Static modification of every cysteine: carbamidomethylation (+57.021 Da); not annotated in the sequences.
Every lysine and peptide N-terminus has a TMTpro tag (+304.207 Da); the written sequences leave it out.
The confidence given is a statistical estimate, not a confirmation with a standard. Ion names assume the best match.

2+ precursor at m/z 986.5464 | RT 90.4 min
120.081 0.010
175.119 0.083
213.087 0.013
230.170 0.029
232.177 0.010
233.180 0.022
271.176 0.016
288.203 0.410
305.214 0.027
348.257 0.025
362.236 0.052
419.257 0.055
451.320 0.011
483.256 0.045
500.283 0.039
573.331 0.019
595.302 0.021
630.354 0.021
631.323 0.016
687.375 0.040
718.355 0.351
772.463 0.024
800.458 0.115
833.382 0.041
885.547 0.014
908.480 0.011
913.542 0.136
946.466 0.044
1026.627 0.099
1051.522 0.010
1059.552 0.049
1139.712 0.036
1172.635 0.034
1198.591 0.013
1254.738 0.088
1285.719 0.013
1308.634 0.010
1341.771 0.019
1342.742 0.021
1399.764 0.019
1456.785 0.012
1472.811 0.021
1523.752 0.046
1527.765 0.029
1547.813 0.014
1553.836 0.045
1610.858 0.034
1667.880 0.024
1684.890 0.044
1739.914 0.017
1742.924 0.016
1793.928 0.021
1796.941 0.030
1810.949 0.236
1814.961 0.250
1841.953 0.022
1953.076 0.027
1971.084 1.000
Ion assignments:
175.119  y1
213.087  internal-PD
271.176  y2-17
288.203  y2
305.214  cleaved tag
362.236  b1
419.257  b2
483.256  y4-17
500.283  y4
573.331  b4
630.354  b5
631.323  y5
687.375  b6
718.355  y6
772.463  a7
800.458  b7
833.382  y7
885.547  a8
913.542  b8
946.466  y8
1026.627  b9
1059.552  y9
1139.712  b10
1172.635  y10
1254.738  b11
1285.719  y11
1341.771  b12
1342.742  y12
1399.764  y13
1456.785  y14
1472.811  b13
1553.836  y15
1610.858  y16
1684.890  b15
Assignment: GGPGGGLIIIDSMPDIR
Estimated probability: 0.99
Not ruled out: none
Mods: only the fixed ones
Elemental formula: C80[13C]7H147N21[15N]2O26S
Error: -0.1 ppm
Intensity explained: 52%
Backbone bonds with an ion: 15 of 16
From protein: Protein unc-13 homolog A (Unc13a, Q62768)
Protein positions: 492-508

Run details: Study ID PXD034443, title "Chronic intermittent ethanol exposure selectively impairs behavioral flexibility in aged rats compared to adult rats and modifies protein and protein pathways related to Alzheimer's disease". The specimen is from Rattus norvegicus. Sample details: material: hippocampus; time: aged (70 weeks old at start); tmt mix: ethanol gavage and water gavage rats; fraction: 4. Proteolysis was carried out with trypsin. The spectra were recorded on Q Exactive HF.